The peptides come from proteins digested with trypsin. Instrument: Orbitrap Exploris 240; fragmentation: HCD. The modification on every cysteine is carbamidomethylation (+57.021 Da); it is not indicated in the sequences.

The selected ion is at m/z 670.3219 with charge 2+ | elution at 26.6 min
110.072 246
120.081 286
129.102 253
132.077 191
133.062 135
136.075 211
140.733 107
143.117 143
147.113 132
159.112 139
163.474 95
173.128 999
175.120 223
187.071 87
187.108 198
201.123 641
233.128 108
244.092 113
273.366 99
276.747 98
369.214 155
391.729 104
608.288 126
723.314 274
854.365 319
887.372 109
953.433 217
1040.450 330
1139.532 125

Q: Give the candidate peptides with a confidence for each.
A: SIVSVMDSDTTGK - 99%

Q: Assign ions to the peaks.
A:
173.128 → a2+
201.123 → b2+
1040.450 → y10+
854.365 → y8+
723.314 → y7+
129.102 → y1-H2O+
953.433 → y9+
187.108 → y2-NH3+
369.214 → b4-H2O+
147.113 → y1+
608.288 → y6+
1139.532 → y11+